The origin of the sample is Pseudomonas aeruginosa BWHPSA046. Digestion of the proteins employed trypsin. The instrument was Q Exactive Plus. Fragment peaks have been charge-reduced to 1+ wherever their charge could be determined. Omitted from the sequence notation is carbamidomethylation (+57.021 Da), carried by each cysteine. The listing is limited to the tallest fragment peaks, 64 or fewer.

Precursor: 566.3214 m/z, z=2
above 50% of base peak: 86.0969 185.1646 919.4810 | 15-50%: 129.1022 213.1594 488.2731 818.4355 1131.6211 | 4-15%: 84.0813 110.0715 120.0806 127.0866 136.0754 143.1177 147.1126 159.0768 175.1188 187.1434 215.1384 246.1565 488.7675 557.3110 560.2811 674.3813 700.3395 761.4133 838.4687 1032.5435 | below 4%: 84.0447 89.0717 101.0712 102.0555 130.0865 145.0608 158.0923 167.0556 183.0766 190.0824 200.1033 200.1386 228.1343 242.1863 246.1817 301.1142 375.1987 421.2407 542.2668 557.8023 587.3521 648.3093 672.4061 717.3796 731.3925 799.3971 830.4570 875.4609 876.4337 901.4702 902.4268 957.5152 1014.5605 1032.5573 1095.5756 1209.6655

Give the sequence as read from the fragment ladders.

The 2+ precursor at m/z 566.3214 corresponds to a neutral mass of 1130.628 Da.

y series read C-terminus first; origin at water plus a proton (19.018):
y1 175.1188: +156.1010 = R
y2 246.1565: +71.0377 = A
y3 375.1987: +129.0422 = E
y5 587.3521: +212.1534 = perhaps L/I + V (order unknown)
y6 674.3813: +87.0292 = S
y7 761.4133: +87.0320 = S
y8 818.4355: +57.0222 = G
y9 919.4810: +101.0455 = T
y10 1032.5573: +113.0763 = L/I
Step from the final y ion to the whole peptide (MH+): 99.08 = V

The b ions, taken from the N-terminus, build up from a proton (1.007):
b2 213.1594: +212.1521 = perhaps L/I + V (order unknown)
b 957.5152: +744.3558 = unidentified residues
End of the b ladder to MH+ - H2O: 156.11 = R

The steps fix VLTGSS<212.1534>EAR, where a mass stands for residues that they leave open. Each L may be isoleucine.

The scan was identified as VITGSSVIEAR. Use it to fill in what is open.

The gap of 212.1534 is VI, calculated 212.152.
The whole peptide comes to 1130.630 Da, against 1130.628 measured.

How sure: 0.99
Peak annotations: y1+ 175.1188; y2+ 246.1565; y3+ 375.1987; y5+ 587.3521; y6+ 674.3813; y7+ 761.4133; y8+ 818.4355; y9+ 919.4810; y10+ 1032.5573; b2+ 213.1594; b10+ 957.5152; y1-NH3+ 158.0923; y9-H2O+ 901.4702; y10-H2O+ 1014.5605; a2+ 185.1646; p-H2O++ 557.3110; p-NH3++ 557.8023; int. GS 145.0608; int. TG 159.0768; int. IT-CO 187.1434; int. IT 215.1384; E-H2O immonium 84.0447; L/I immonium 86.0969; E immonium 102.0555